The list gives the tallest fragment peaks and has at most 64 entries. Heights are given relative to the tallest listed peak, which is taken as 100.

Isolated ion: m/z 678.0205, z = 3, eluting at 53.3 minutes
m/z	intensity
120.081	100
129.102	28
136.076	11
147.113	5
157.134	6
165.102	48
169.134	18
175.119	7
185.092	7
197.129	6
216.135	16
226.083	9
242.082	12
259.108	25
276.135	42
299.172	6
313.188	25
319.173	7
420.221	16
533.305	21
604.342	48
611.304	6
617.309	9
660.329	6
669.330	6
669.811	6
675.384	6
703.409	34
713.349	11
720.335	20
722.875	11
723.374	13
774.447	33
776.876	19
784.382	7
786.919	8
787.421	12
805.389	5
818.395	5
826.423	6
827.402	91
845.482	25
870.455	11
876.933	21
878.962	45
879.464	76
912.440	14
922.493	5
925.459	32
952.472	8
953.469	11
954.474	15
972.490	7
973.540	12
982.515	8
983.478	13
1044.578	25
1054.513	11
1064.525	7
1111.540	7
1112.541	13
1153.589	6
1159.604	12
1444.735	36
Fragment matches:
y1 +R	175.119
y3 +SG	319.173
y4 +T	420.221
y5 +L	533.305
y6 +A	604.342
y7 +V	703.409
y8 +A	774.447
y9 +A	845.482
y10 +Q	973.540
y11 +A	1044.578
y12 +N(deam)	1159.604
y15 +PST	1444.735
y15²⁺	722.875
y16²⁺ +K	786.919
y18²⁺ +PS	878.962
b2 +FQ	276.135
y18-NH3²⁺	870.455
b2-NH3	259.108
internal PS	185.092
internal SK	216.135
internal PSK	313.188
immonium F	120.081
y15²⁺+i	723.374
y16²⁺+i	787.421
y18²⁺+i	879.464
Ranking:
#1 FQPSKPSTN(deam)AQAAVALTSGR [almost certain]
Modified residues: deamidation on N9
Molecular formula: C87H142N26O30
Calculated mass: 2031.0385 Da
Share of listed intensity explained: 56%
Bond coverage: 14 of 19
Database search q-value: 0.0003
Protein match: SLH domain-containing protein (KIW84_022914, A0A9D4YFH8)

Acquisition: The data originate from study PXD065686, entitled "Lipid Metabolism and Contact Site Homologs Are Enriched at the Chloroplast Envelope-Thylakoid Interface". Organism: Lathyrus oleraceus. Conditions of this sample: material: chloroplast membrane fraction; extract: sucrose gradient membrane fraction, in-gel tryptic digest. The proteins were cleaved with trypsin. Acquired on Orbitrap Eclipse.